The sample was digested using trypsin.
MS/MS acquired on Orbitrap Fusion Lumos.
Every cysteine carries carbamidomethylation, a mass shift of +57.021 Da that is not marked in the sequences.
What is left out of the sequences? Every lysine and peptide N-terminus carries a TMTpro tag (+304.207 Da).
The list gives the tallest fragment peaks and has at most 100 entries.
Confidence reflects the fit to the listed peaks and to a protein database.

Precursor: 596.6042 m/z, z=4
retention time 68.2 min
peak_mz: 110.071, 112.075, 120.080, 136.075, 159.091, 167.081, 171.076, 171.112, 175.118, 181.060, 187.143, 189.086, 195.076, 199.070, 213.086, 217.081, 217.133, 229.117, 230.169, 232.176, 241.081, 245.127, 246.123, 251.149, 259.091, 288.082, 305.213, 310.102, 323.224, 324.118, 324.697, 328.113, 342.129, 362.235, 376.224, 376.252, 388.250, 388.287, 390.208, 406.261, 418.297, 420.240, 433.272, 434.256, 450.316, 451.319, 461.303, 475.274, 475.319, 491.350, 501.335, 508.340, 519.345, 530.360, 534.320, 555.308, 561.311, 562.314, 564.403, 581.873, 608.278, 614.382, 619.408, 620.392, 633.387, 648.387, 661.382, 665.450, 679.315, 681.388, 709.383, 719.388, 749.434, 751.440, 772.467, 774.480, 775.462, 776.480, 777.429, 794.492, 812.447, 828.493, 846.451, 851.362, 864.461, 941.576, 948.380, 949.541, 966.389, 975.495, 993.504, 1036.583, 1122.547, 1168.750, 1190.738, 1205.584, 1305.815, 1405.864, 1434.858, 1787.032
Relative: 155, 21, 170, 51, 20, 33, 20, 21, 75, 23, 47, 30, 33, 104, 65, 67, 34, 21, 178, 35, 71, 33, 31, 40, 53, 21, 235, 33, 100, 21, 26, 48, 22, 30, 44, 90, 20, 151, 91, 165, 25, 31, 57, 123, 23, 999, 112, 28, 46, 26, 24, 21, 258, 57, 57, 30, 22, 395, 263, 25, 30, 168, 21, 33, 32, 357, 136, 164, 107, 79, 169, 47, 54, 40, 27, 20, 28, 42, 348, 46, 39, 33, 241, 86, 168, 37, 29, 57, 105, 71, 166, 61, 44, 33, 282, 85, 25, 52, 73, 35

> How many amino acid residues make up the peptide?
Length: 13 residues.

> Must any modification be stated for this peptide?
No, nothing to report.

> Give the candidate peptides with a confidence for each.
AGEVPKPFPTHYK, probability 99%

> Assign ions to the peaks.
451.319 y1, 562.314 b3, 1190.738 b6, 305.213 tag ion, 120.080 F immonium, 614.382 y2, 110.071 H immonium, 661.382 b4, 376.252 b1, 1434.858 b8, 433.272 b2, 949.541 y5, 534.320 a3, 136.075 Y immonium, 376.224 y3^2, 251.149 y3^3, 751.440 y3, 633.387 a4, 475.274 y5^2, 774.480 PKPF internal

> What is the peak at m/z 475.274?
The peak at m/z 475.274 belongs to y5^2, i.e. the last 5 residues (PTHYK), charge 2+.

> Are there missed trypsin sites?
Missed cleavages: none.

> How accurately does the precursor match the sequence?
Computed m/z 596.6043, giving -0.2 ppm error.

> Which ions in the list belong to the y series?
y1, y2, y3 and y5.